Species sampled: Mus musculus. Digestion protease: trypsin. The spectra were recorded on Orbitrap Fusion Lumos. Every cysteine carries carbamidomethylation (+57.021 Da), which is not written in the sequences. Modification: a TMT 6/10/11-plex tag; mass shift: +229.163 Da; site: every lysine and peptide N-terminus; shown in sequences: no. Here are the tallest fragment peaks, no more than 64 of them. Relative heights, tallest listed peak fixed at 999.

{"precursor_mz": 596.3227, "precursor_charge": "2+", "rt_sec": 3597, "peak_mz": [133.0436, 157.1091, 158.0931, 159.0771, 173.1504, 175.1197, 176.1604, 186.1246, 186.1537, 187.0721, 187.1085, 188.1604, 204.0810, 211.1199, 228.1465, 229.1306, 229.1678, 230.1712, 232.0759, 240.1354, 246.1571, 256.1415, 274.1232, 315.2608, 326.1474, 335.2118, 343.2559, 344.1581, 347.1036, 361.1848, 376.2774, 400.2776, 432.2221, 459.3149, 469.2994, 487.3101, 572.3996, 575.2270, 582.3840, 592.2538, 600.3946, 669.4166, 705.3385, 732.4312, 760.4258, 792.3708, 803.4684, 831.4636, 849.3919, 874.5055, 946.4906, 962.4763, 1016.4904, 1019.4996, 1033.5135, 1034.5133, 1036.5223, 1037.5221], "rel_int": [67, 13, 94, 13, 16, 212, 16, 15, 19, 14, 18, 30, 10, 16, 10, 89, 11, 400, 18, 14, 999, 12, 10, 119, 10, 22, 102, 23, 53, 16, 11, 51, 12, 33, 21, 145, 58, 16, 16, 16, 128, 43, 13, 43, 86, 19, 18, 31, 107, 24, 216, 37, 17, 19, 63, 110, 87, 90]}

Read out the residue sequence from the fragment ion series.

The precursor's neutral mass is 1190.631 Da, given m/z 596.3227 and charge 2+.

y series, read from the C-terminus, starting from water plus a proton (19.018):
y1 175.1197: +156.1019 = R
y2 246.1571: +71.0374 = A
y3 361.1848: +115.0277 = D
y4 432.2221: +71.0373 = A
y5 592.2538: +160.0317 = C(+57.02)
y6 705.3385: +113.0847 = L/I
y7 792.3708: +87.0323 = S
y8 849.3919: +57.0211 = G
From the last y ion up to MH+: 342.25 = L/I with the terminal +229.16

We read the b series from the N-terminus, starting from a proton (1.007):
b1 343.2559: +342.2486 = L/I with the terminal +229.16
b2 400.2776: +57.0217 = G
b3 487.3101: +87.0325 = S
b4 600.3946: +113.0845 = L/I
b5 760.4258: +160.0312 = C(+57.02)
b6 831.4636: +71.0378 = A
b7 946.4906: +115.0270 = D
MH+ minus water minus the last b ion: 227.14 = a gap consistent with A + R, or L/I + N, or Q + V

Peptide match IGSLCADAR; calc. mass 1190.628 Da. These steps cannot tell L from I.

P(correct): 0.99
Explained peaks:
- immonium C(cam), 133.0436
- y1-H2O, 157.1091
- y1-NH3, 158.0931
- internal-AD-CO, 159.0771
- y1, 175.1197
- internal-AD, 187.0721
- internal-CA-CO, 204.0810
- y2-H2O, 228.1465
- y2-NH3, 229.1306
- whole tag, 230.1712
- internal-CA, 232.0759
- y2, 246.1571
- internal-LC, 274.1232
- a1, 315.2608
- b1, 343.2559
- y3-NH3, 344.1581
- internal-CAD, 347.1036
- y3, 361.1848
- b2, 400.2776
- y4, 432.2221
- a3, 459.3149
- b3-H2O, 469.2994
- b3, 487.3101
- a4, 572.3996
- y5-NH3, 575.2270
- b4-H2O, 582.3840
- y5, 592.2538
- b4, 600.3946
- y6, 705.3385
- a5, 732.4312
- b5, 760.4258
- y7, 792.3708
- a6, 803.4684
- b6, 831.4636
- y8, 849.3919
- b7, 946.4906